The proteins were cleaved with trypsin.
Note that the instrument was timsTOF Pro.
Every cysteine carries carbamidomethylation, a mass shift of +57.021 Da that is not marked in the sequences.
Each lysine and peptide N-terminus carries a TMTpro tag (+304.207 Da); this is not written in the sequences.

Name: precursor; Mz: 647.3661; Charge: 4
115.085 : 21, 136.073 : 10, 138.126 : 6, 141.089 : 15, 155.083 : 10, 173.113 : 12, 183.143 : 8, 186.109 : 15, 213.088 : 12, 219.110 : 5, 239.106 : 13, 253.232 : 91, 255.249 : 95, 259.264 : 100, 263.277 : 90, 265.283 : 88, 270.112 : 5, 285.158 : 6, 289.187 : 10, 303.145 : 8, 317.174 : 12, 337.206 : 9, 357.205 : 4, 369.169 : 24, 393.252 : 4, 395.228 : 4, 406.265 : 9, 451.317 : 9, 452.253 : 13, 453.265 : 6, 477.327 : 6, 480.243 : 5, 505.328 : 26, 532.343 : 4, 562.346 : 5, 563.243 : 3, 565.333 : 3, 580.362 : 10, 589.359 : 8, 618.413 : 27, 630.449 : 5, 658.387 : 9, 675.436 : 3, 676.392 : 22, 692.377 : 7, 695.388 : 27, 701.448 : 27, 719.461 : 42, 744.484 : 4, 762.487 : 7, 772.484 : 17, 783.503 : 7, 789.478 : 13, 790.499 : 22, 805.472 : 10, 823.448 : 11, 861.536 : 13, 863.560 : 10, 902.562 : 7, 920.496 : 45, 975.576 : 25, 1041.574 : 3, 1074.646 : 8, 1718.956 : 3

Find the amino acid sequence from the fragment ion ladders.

The precursor m/z of 647.3661 at charge 4+ translates to a neutral mass of 2585.435 Da.

y ions, from the C-terminus, starting at water plus a proton (19.018):
y1 451.317: +432.299 = K(+304.21)
y2 580.362: +129.045 = E
y3 695.388: +115.026 = D
y4 823.448: +128.060 = Q
y5 920.496: +97.048 = P
Step from the final y ion to the whole peptide (MH+): 1665.95 = residues not identified by this step

b ladder from the N-terminus, baseline proton = 1.007:
b1 406.265: +405.258 = T with the terminal +304.21
b2 505.328: +99.063 = V
b3 618.413: +113.085 = L/I
b4 719.461: +101.048 = T
b5 790.499: +71.038 = A
b6 861.536: +71.037 = A
b7 975.576: +114.040 = N
b8 1074.646: +99.070 = V

Given the precursor mass, the b ion at 1074.646 and the y ion at 920.496 break bonds that are 592.31 apart: residues not identified by this step

Putting the steps together: TVLTAANV[592.31 Da]PQDEK. This is not a full sequence. Each L may be isoleucine.

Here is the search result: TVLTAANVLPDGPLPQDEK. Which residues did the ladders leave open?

- LPDGPL: calculated 592.322, observed 592.31
Calculated mass 2585.456 Da; observed 2585.435 Da.

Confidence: 90%
Matched peaks:
451.317: y1 +K
580.362: y2 +E
695.388: y3 +D
823.448: y4 +Q
920.496: y5 +P
1041.574: y17++
406.265: b1 +T
505.328: b2 +V
618.413: b3 +L
719.461: b4 +T
790.499: b5 +A
861.536: b6 +A
975.576: b7 +N
1074.646: b8 +V
562.346: y2-H2O
701.448: b4-H2O
772.484: b5-H2O
480.243: int PDGPL